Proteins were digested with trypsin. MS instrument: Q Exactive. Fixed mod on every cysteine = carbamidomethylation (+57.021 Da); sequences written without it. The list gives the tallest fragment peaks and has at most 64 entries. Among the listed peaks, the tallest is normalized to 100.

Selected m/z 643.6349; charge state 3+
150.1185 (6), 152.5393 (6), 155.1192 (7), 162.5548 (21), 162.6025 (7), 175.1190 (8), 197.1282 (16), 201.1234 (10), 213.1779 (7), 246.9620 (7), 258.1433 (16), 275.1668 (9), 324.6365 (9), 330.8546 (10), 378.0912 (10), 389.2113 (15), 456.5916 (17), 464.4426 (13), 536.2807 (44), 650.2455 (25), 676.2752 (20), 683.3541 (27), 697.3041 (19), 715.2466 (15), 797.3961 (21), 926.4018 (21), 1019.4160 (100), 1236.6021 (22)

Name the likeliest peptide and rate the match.
KETSDDLDDLNFFNQK
Probability correct: 99%

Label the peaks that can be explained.
b2 = 258.1433, y2 = 275.1668, y3 = 389.2113, y4 = 536.2807, b6 = 676.2752, y5 = 683.3541, b12++ = 697.3041, y6 = 797.3961, b9 = 1019.4160, y10-NH3 = 1236.6021

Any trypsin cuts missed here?
No cut occurred after K1, so the count is 1.

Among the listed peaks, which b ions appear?
b2, b6, b9 and b12.

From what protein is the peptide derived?
Eukaryotic translation initiation factor 2 subunit 2 (LOC113050258, A0A6P6KAC5, Carassius auratus), residues 63 to 78 (not unique: other genes encoding it, 1).

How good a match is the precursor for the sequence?
The error is +1.5 ppm, given a calculated m/z of 643.6339.